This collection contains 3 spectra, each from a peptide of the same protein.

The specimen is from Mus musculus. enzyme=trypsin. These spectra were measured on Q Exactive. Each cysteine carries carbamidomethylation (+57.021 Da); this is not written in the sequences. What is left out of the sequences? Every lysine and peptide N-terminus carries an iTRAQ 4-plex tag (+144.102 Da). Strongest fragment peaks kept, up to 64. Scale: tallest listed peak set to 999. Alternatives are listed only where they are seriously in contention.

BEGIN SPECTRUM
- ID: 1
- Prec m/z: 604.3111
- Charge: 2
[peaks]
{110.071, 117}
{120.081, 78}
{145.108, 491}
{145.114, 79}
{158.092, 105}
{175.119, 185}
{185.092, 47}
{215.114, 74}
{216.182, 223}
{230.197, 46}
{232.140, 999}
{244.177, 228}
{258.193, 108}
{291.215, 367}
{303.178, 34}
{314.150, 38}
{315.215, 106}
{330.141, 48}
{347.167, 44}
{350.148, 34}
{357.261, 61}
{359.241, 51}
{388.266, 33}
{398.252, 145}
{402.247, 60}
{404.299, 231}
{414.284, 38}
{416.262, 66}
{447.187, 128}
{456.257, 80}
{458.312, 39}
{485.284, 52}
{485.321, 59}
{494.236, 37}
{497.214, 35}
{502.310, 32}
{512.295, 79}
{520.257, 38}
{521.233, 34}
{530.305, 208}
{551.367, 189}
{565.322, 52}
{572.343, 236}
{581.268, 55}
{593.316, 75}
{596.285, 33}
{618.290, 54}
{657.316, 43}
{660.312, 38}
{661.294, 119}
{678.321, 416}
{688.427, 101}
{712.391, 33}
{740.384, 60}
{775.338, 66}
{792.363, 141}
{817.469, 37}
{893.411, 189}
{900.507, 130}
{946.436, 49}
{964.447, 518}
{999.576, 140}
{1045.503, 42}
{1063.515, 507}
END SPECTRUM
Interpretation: VATNPSFDGR
Estimated confidence: secure
Lower-ranked matches: n/a
Identified fragments:
immonium F 120.08
intact tag 145.11
y1-NH3+ 158.09
y1+ 175.12
PS internal 185.09
y2-NH3+ 215.11
a1+ 216.18
y2+ 232.14
b1+ 244.18
b2+ 315.22
y3-NH3+ 330.14
y3+ 347.17
a3+ 388.27
b3-H2O+ 398.25
b3+ 416.26
PSFD internal 447.19
y4+ 494.24
a4+ 502.31
b4-H2O+ 512.30
b4+ 530.31
y5+ 581.27
y6-H2O+ 660.31
y6-NH3+ 661.29
y6+ 678.32
y7-NH3+ 775.34
y7+ 792.36
y8+ 893.41
y9-H2O+ 946.44
y9+ 964.45

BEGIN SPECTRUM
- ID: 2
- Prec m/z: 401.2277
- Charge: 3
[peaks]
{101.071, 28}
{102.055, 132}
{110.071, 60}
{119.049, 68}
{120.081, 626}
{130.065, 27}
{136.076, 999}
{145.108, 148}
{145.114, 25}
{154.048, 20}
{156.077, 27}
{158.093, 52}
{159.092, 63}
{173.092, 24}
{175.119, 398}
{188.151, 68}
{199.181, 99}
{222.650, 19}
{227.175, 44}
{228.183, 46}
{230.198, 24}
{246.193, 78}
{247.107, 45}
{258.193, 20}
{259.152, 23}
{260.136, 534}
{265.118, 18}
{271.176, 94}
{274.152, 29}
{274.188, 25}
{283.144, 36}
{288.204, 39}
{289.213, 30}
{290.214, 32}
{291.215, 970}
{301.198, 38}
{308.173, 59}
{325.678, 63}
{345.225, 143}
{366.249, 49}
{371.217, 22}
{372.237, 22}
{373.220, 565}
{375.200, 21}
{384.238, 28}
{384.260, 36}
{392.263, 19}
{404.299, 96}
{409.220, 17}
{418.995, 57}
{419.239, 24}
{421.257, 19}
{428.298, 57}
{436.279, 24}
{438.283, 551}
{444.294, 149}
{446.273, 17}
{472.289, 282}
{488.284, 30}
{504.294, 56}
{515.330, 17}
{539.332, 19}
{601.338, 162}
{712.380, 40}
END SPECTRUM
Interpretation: DLVEYFK
Estimated confidence: secure
Lower-ranked matches: n/a
Identified fragments:
immonium E 102.06
immonium F 120.08
immonium Y 136.08
intact tag 145.11
b1+ 260.14
y1-NH3+ 274.19
y1+ 291.22
a2+ 345.23
b2+ 373.22
y2-NH3+ 421.26
y2+ 438.28
a3+ 444.29
b3+ 472.29
precursor++ 601.34
y4-H2O+ 712.38

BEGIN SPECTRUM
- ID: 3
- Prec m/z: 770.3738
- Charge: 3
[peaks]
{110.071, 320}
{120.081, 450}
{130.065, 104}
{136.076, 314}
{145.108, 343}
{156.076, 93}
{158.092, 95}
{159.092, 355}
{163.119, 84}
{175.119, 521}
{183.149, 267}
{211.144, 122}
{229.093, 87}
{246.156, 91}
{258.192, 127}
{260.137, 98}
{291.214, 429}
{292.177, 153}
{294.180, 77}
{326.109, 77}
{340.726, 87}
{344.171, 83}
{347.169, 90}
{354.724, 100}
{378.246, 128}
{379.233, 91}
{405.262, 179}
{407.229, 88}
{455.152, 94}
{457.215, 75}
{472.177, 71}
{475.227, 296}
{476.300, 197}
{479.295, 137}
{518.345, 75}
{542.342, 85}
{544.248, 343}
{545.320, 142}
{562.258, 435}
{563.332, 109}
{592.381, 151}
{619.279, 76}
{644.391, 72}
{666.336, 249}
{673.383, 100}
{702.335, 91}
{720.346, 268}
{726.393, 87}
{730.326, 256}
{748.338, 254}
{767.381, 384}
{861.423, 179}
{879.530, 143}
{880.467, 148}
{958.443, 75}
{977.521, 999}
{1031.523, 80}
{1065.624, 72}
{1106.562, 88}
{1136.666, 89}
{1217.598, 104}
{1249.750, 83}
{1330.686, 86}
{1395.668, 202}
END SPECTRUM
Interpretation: DSQSWIGGNNEPLTGFTWR
Estimated confidence: secure
Lower-ranked matches: n/a
Identified fragments:
immonium F 120.08
intact tag 145.11
y1-NH3+ 158.09
immonium W 159.09
y1+ 175.12
PL-CO internal 183.15
PL internal 211.14
NN internal 229.09
b1+ 260.14
y2-NH3+ 344.17
b2+ 347.17
b3-H2O+ 457.22
b3+ 475.23
b4-H2O+ 544.25
b4+ 562.26
y5+ 666.34
a5+ 720.35
b5-H2O+ 730.33
b5+ 748.34
y6+ 767.38
b6+ 861.42
y7+ 880.47
b8-NH3+ 958.44
y8+ 977.52
y9+ 1106.56

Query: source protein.
Atlastin-2 (Atl2, Q6PA06).

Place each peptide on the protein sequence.
DSQSWIGGNNEPLTGFTWR (122-140), VATNPSFDGR (303-312), DLVEYFK (351-357).

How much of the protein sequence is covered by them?
They account for 36 of the protein's 583 residues (6%).